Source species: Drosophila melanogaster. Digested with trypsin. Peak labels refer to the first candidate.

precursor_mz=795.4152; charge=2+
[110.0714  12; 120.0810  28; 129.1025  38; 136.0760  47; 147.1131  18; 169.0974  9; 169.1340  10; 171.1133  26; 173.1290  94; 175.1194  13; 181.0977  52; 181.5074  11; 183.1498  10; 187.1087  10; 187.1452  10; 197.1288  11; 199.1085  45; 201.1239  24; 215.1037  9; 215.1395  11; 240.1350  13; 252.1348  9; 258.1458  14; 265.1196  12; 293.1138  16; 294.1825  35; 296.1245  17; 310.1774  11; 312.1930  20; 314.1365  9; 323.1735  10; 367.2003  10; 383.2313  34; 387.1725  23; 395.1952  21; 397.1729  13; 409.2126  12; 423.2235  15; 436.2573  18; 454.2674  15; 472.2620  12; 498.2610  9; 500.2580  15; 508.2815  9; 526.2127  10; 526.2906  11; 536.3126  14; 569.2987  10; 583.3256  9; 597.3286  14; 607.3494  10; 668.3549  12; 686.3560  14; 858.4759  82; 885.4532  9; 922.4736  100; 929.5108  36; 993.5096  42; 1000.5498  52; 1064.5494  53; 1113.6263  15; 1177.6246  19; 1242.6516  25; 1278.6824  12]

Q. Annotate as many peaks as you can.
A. y1 +K (147.1131); y3 +FE (423.2235); y4 +L (536.3126); y5 +A (607.3494); y8 +PAM(ox) (922.4736); y9 +A (993.5096); y10 +A (1064.5494); y11 +L (1177.6246); y12 +T (1278.6824); b2 +VD (215.1037); b5 +PTL (526.2906); b6 +A (597.3286); b7 +A (668.3549); y1-H2O (129.1025); y2-H2O (258.1458); y8-CH4SO (858.4759); y9-CH4SO (929.5108); y10-CH4SO (1000.5498); b4-H2O (395.1952); b5-H2O (508.2815); a2 (187.1087); AAP internal (240.1350); PTL-H2O internal (294.1825); DPT-H2O internal (296.1245); PTL internal (312.1930); DPT internal (314.1365); PTLA internal (383.2313); APAM(ox) internal (387.1725); PTLAA internal (454.2674); PAM(ox)AL internal (500.2580); immonium F (120.0810)

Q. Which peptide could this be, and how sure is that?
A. VDPTLAAPAM(ox)ALFEK
Confidence: 0.99

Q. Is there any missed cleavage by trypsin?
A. No missed cleavages.

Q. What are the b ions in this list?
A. b2, b5, b6 and b7.

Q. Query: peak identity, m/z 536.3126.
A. The peak at m/z 536.3126 is y4: the last 4 residues (LFEK), charge 1+.